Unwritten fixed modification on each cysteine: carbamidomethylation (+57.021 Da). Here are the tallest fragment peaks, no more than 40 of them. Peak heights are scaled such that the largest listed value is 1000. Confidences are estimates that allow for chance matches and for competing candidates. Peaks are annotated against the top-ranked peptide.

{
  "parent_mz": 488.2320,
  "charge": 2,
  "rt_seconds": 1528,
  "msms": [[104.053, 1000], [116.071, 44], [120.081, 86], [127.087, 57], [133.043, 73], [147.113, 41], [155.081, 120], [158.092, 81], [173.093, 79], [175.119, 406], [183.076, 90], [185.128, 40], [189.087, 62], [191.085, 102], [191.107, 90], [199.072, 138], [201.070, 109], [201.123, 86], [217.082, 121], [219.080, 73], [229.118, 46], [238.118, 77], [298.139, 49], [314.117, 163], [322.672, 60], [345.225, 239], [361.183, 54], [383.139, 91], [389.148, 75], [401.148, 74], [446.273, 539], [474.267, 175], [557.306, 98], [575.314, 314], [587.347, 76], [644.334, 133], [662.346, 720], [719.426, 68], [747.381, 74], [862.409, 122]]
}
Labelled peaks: 104.053 [Imm-M] | 662.346 [y6] | 446.273 [y4] | 175.119 [y1] | 575.314 [y5] | 345.225 [y3] | 314.117 [b3] | 199.072 [internal-SE-H2O] | 644.334 [y6-H2O] | 217.082 [internal-SE] | 155.081 [a2] | 201.070 [internal-MS-H2O] | 191.085 [internal-MS-CO] | 557.306 [y5-H2O] | 383.139 [b4-H2O] | 183.076 [b2] | 158.092 [y1-NH3] | 401.148 [b4] | 219.080 [internal-MS] | 189.087 [internal-SE-CO] | 322.672 [y6-H2O++]
Ranking:
1. [-17.0265]-QAMSETGIR [0.99]
Molecular formula: C39H66N12O15S
Calculated monoisotopic mass: 974.4491 Da
Mass error: +0.3 ppm
Share of listed intensity explained: 77%
Cleavages seen: 6 of 8
Neutral mass: 974.449 Da
Order not shown by the fragments: Q1-A2, G7-I8

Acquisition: Proteolytic enzyme: trypsin. Instrument: Q Exactive HF (fragmentation by HCD).